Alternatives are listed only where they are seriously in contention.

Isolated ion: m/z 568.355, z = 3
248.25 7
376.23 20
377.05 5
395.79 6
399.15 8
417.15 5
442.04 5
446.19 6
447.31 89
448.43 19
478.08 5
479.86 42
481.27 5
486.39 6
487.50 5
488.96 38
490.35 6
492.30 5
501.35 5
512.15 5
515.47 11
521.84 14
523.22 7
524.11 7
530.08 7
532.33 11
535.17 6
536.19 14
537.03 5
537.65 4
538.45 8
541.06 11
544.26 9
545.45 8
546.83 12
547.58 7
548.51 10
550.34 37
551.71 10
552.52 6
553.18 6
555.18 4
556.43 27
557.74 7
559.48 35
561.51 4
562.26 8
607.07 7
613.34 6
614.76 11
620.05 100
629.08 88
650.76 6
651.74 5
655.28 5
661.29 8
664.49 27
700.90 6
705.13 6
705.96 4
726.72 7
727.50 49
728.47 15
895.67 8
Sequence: (+229.16)-TLK(+42.01)IPAM(+15.99)TIAK(+229.16)
Certainty: 70%
Peaks accounted for: 376.23 -> y1, 377.05 -> y1 M+1, 447.31 -> y2, 488.96 -> y7^2, 521.84 -> b7^2, 620.05 -> b9-18^2, 629.08 -> b9^2, 664.49 -> b10^2, 727.50 -> b4, 728.47 -> b4 M+1, 895.67 -> b6

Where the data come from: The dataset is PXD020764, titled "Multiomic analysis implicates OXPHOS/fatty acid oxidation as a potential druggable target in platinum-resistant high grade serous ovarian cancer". Sample from Homo sapiens. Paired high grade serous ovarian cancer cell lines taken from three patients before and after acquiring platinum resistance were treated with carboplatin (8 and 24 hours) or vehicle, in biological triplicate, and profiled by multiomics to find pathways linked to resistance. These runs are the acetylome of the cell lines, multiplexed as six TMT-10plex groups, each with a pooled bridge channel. Recorded for this sample: material: cells; health: high grade serous ovarian cancer; extract: acetyl-lysine peptide enrichment (acetylome); multiplexed conditions: cell line pairs (platinum-sensitive and resistant), carboplatin 8 h, 24 h or vehicle, plus bridge channel. The protease used was trypsin. MS2 spectra: CID, acquired on Orbitrap Fusion. Expect fragment mass errors of up to 0.5 m/z.